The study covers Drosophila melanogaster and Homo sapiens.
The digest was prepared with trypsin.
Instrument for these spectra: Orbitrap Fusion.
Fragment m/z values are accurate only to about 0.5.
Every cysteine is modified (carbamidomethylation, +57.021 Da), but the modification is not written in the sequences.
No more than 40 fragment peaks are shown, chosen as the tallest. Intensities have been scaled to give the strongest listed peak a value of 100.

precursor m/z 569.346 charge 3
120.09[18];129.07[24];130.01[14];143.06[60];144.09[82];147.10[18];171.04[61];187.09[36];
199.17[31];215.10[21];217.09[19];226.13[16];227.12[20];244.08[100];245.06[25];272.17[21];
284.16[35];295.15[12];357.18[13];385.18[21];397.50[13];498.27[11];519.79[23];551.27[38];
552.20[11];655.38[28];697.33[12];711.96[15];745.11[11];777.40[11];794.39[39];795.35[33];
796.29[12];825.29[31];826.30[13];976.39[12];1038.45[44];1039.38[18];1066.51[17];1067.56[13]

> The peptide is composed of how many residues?
16 residues in total.

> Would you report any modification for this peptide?
No, nothing to report.

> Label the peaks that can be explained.
147.10 → y1
244.08 → y2
697.33 → y6
794.39 → y7
1038.45 → y9
519.79 → y9 2+
655.38 → y12 2+
711.96 → y13 2+
171.04 → b2
284.16 → b3
199.17 → b4 2+
498.27 → b5
129.07 → y1-H2O
226.13 → y2-H2O
227.12 → y2-NH3
777.40 → y7-NH3
143.06 → a2
120.09 → F immonium
1039.38 → y9 isotope

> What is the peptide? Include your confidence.
- AVIITGLPFPPLKDPK: 99%

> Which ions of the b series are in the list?
b2, b3, b4 and b5.